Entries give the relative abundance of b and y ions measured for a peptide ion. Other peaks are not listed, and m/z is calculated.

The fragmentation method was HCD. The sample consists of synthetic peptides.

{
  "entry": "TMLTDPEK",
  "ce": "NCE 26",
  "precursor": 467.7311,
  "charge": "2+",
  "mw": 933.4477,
  "x": [147.113, 233.095, 276.155, 346.180, 351.687, 373.208, 417.207, 447.227, 488.235, 562.254, 589.283, 702.367, 833.407],
  "I": [28, 296, 9, 37, 16, 371, 24, 4, 56, 8, 270, 999, 75],
  "ion": ["y1", "b2", "y2", "b3", "y6(2+)", "y3", "y7(2+)", "b4", "y4", "b5", "y5", "y6", "y7"]
}

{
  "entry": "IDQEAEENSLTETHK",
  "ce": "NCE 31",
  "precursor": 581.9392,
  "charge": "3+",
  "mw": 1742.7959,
  "x": [147.113, 229.118, 284.172, 308.158, 357.177, 364.701, 385.219, 408.217, 465.238, 486.219, 514.262, 529.759, 557.257, 594.281, 615.310, 629.799, 686.299, 694.320, 728.394, 758.350, 815.426, 815.863, 929.469, 1016.417, 1058.511, 1187.554, 1258.591, 1387.634],
  "I": [106, 392, 244, 56, 146, 51, 300, 52, 53, 94, 236, 97, 58, 101, 999, 239, 104, 129, 366, 85, 362, 219, 321, 39, 262, 181, 184, 72],
  "ion": ["y1", "b2", "y2", "y5(2+)", "b3", "y6(2+)", "y3", "y7(2+)", "y8(2+)", "b4", "y4", "y9(2+)", "b5", "y10(2+)", "y5", "y11(2+)", "b6", "y12(2+)", "y6", "y13(2+)", "y7", "y14(2+)", "y8", "b9", "y9", "y10", "y11", "y12"]
}

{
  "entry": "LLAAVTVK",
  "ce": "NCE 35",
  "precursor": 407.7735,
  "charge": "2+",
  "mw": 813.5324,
  "x": [147.113, 227.175, 246.181, 347.229, 351.231, 446.297, 517.334, 588.372, 701.456],
  "I": [500, 327, 225, 367, 41, 152, 227, 999, 265],
  "ion": ["y1", "b2", "y2", "y3", "y7(2+)", "y4", "y5", "y6", "y7"]
}

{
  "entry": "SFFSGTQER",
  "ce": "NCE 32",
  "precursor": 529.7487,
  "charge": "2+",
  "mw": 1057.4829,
  "x": [175.119, 235.108, 304.162, 339.164, 382.176, 412.698, 432.220, 469.208, 533.268, 590.289, 677.321, 824.390, 971.458],
  "I": [79, 486, 25, 6, 47, 33, 42, 12, 70, 448, 906, 999, 5],
  "ion": ["y1", "b2", "y2", "y6(2+)", "b3", "y7(2+)", "y3", "b4", "y4", "y5", "y6", "y7", "y8"]
}

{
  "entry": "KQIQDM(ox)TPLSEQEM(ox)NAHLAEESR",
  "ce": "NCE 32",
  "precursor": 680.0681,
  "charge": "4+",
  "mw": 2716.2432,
  "x": [175.119, 249.655, 257.161, 262.151, 307.169, 370.245, 380.687, 391.194, 421.212, 431.210, 456.730, 477.549, 479.737, 498.303, 513.752, 520.236, 536.279, 549.574, 579.795, 587.269, 587.269, 591.273, 613.330, 619.620, 644.316, 651.791, 653.302, 704.357, 715.820, 760.366, 780.341, 783.342, 823.857, 841.416, 861.413, 880.399, 912.453, 928.926, 979.450, 1026.496, 1071.550, 1158.582, 1173.532, 1302.574],
  "I": [209, 29, 103, 616, 78, 266, 188, 292, 156, 175, 354, 30, 46, 143, 100, 289, 18, 21, 41, 277, 277, 736, 436, 370, 25, 273, 51, 524, 253, 235, 192, 140, 999, 471, 592, 246, 160, 413, 28, 145, 53, 19, 35, 22],
  "ion": ["y1", "b4(2+)", "b2", "y2", "b5(2+)", "b3", "b6(2+)", "y3", "y7(2+)", "b7(2+)", "y8(2+)", "y12(3+)", "b8(2+)", "b4", "y9(2+)", "y4", "b9(2+)", "y14(3+)", "b10(2+)", "y15(3+)", "y10(2+)", "y5", "b5", "y16(3+)", "b11(2+)", "y11(2+)", "y17(3+)", "y6", "y12(2+)", "b6", "y13(2+)", "y20(3+)", "y14(2+)", "y7", "b7", "y15(2+)", "y8", "y16(2+)", "y17(2+)", "y9", "b9", "b10", "y10", "y11"]
}

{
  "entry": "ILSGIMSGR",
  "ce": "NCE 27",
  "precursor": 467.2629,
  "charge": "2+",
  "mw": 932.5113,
  "x": [175.119, 227.175, 232.140, 282.152, 314.207, 319.172, 354.179, 371.229, 410.721, 450.213, 484.313, 563.297, 620.318, 707.350, 820.435],
  "I": [12, 218, 7, 9, 23, 33, 9, 26, 31, 117, 5, 33, 132, 999, 311],
  "ion": ["y1", "b2", "y2", "y5(2+)", "b3", "y3", "y7(2+)", "b4", "y8(2+)", "y4", "b5", "y5", "y6", "y7", "y8"]
}

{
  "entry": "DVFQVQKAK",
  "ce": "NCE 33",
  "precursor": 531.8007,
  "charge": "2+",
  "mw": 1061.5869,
  "x": [147.113, 215.103, 218.150, 346.245, 351.219, 362.171, 423.229, 424.753, 474.303, 490.230, 573.372, 589.298, 701.430, 717.357, 848.499, 916.489],
  "I": [166, 610, 172, 269, 71, 138, 5, 811, 396, 125, 864, 61, 581, 11, 999, 48],
  "ion": ["y1", "b2", "y2", "y3", "y6(2+)", "b3", "b7(2+)", "y7(2+)", "y4", "b4", "y5", "b5", "y6", "b6", "y7", "b8"]
}

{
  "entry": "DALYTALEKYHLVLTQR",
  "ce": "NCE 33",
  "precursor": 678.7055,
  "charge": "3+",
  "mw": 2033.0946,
  "x": [175.119, 187.071, 300.155, 303.178, 404.225, 433.764, 463.219, 515.296, 517.309, 564.266, 579.343, 616.378, 643.864, 653.327, 700.406, 729.462, 735.925, 786.449, 866.521, 867.981, 924.523, 1029.584, 1157.679, 1168.589, 1286.722, 1399.806],
  "I": [93, 517, 528, 30, 127, 58, 58, 45, 239, 21, 236, 361, 179, 45, 272, 328, 469, 999, 340, 781, 130, 274, 105, 29, 68, 29],
  "ion": ["y1", "b2", "b3", "y2", "y3", "y7(2+)", "b4", "y8(2+)", "y4", "b5", "y9(2+)", "y5", "y10(2+)", "b11(2+)", "y11(2+)", "y6", "y12(2+)", "y13(2+)", "y7", "y14(2+)", "y15(2+)", "y8", "y9", "b10", "y10", "y11"]
}

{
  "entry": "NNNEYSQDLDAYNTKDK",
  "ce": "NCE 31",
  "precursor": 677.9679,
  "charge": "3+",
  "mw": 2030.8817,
  "x": [147.113, 229.093, 262.140, 303.166, 343.136, 384.698, 390.235, 420.217, 472.179, 477.730, 491.282, 534.272, 591.786, 605.325, 635.242, 655.815, 699.331, 722.274, 768.389, 780.862, 839.426, 845.384, 885.882, 902.405, 954.453, 959.427, 1067.537, 1182.564, 1310.622, 1397.654, 1560.718],
  "I": [190, 885, 313, 49, 198, 141, 236, 270, 337, 242, 294, 199, 253, 575, 119, 267, 983, 77, 567, 709, 707, 234, 44, 346, 999, 25, 317, 430, 94, 182, 35],
  "ion": ["y1", "b2", "y2", "y5(2+)", "b3", "y6(2+)", "y3", "y7(2+)", "b4", "y8(2+)", "y4", "y9(2+)", "y10(2+)", "y5", "b5", "y11(2+)", "y12(2+)", "b6", "y6", "y13(2+)", "y7", "y14(2+)", "b15(2+)", "y15(2+)", "y8", "y16(2+)", "y9", "y10", "y11", "y12", "y13"]
}